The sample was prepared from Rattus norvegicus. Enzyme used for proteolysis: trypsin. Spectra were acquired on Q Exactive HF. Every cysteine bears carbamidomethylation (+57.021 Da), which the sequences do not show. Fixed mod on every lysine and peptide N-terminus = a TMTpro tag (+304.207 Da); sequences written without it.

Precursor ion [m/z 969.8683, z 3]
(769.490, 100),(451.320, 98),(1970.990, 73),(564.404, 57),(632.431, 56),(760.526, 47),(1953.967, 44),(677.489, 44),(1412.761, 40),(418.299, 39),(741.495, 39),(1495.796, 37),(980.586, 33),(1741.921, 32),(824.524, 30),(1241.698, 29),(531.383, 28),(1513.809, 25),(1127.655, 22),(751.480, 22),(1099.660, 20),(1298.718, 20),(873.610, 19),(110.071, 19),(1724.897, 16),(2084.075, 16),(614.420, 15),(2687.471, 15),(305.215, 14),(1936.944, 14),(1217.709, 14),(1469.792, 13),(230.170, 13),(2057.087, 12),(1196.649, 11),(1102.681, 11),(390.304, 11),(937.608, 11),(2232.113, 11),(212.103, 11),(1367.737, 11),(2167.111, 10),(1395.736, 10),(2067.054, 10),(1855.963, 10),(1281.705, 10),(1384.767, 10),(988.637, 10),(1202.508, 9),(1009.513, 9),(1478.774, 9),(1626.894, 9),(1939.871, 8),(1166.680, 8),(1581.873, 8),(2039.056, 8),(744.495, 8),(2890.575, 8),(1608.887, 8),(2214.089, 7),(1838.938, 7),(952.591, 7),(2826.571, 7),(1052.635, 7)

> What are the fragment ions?
- 451.320: y1
- 564.404: y2
- 677.489: y3
- 824.524: y4
- 937.608: y5
- 1052.635: y6
- 1166.680: y7
- 1281.705: y8
- 418.299: b1
- 531.383: b2
- 632.431: b3
- 769.490: b4
- 980.586: b6
- 1127.655: b7
- 1241.698: b8
- 1298.718: b9
- 1412.761: b10
- 1513.809: b11
- 1626.894: b12
- 1741.921: b13
- 1855.963: b14
- 1970.990: b15
- 2084.075: b16
- 760.526: y4-CH4SO
- 873.610: y5-CH4SO
- 988.637: y6-CH4SO
- 1102.681: y7-CH4SO
- 1217.709: y8-CH4SO
- 614.420: b3-H2O
- 751.480: b4-H2O
- 1395.736: b10-NH3
- 1495.796: b11-H2O
- 1608.887: b12-H2O
- 1724.897: b13-NH3
- 1838.938: b14-NH3
- 1953.967: b15-NH3
- 2067.054: b16-NH3
- 2167.111: b17-CH4SO
- 2214.089: b17-NH3
- 390.304: a1
- 741.495: a4
- 952.591: a6
- 1099.660: a7
- 1384.767: a10
- 212.103: internal PN
- 110.071: Imm-H
- 305.215: whole tag

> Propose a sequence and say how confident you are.
IITHPNFNGNTLDNDIM(ox)LIK
Probability correct: 99%
Alternative assignments: nothing close

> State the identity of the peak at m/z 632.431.
m/z 632.431 is identified as b3, representing the first 3 residues (IIT), charge 1+.

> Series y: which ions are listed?
y1, y2, y3, y4, y5, y6, y7 and y8.

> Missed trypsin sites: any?
It has none.